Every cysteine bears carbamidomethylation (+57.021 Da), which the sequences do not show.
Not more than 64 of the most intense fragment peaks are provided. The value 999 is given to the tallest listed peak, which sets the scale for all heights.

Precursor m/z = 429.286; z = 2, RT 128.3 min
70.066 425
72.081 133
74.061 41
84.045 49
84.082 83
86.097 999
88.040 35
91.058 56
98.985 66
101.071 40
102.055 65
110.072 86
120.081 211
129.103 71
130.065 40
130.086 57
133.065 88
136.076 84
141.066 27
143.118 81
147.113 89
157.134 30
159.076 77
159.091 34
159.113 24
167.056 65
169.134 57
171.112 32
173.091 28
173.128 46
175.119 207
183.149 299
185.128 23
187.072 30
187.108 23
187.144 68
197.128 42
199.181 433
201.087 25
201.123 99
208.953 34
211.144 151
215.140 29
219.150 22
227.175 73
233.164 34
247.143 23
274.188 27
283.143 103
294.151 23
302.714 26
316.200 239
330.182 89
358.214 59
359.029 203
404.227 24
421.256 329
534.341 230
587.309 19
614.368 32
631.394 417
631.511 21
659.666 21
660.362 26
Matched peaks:
175.119: y1 +R
274.188: y2 +V
421.256: y3 +F
534.341: y4 +L
631.394: y5 +P
316.200: y5 2+
227.175: b2 +LI
404.227: y3-NH3
614.368: y5-NH3
199.181: a2
183.149: internal IP-CO
211.144: internal IP
219.150: internal FV-CO
247.143: internal FV
358.214: internal PLF
70.066: immonium P
72.081: immonium V
86.097: immonium L/I
120.081: immonium F
Peptide: LIPLFVR
How sure: 0.95
Formula: C43H72N10O8 | Matched intensity: 64% | Organism: Caenorhabditis elegans | Precursor neutral mass: 856.557 Da

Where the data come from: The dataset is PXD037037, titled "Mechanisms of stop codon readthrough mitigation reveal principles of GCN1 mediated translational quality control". Species listed for the study: Caenorhabditis elegans and Homo sapiens. Digested with trypsin. Spectra from Q Exactive HF, fragmentation method HCD.